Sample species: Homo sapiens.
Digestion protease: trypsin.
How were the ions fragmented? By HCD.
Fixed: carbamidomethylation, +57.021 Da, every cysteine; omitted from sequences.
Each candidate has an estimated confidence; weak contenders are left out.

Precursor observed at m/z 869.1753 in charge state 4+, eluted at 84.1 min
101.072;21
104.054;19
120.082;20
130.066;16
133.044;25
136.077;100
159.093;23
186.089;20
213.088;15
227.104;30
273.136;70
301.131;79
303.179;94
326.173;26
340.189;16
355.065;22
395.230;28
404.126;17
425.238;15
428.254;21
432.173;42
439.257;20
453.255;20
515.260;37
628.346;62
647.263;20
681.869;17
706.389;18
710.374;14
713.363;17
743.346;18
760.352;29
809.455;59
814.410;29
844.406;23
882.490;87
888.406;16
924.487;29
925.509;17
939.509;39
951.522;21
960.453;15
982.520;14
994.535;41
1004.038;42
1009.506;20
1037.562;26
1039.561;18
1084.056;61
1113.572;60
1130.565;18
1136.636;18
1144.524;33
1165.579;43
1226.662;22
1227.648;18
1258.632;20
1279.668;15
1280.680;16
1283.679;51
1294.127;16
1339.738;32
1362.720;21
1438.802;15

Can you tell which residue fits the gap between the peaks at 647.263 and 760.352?
The step is 113.089; leucine or isoleucine (L/I) has residue mass 113.084 and matches it.

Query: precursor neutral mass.
That works out to 3472.672 Da: (m/z − 1.00728) × 4.

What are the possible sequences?
NWMSQLQANAYCENPDIVLIGNKADLPDQR, confident, 99%

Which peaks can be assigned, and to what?
imm. Q = 101.07 | imm. M = 104.05 | imm. C(cam) = 133.04 | imm. Y = 136.08 | imm. W = 159.09 | internal AN = 186.09 | internal PD = 213.09 | a2 = 273.14 | b2 = 301.13 | y2 = 303.18 | internal PDI = 326.17 | internal CEN = 404.13 | internal PDIV = 425.24 | internal KADL = 428.25 | b3 = 432.17 | y4 = 515.26 | y5 = 628.35 | b5 = 647.26 | b6 = 760.35 | y7 = 814.41 | y16²⁺ = 882.49 | b7 = 888.41 | y8-H2O = 924.49 | y17²⁺ = 939.51 | y18²⁺ = 1004.04 | y19²⁺ = 1084.06 | y10 = 1113.57 | b10 = 1144.52 | y20²⁺ = 1165.58 | y11 = 1226.66 | y12 = 1339.74 | y13 = 1438.80

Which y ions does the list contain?
y2, y4, y5, y7, y10, y11, y12, y13, y16, y17, y18, y19 and y20.

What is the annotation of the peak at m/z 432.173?
It is b3 at m/z 432.173: the first 3 residues (NWM), charge 1+.

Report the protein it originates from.
Ras-related protein Rab-27B (RAB27B, O00194), residues 112 to 141.

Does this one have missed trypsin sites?
Yes, 1; the enzyme did not cut after K23.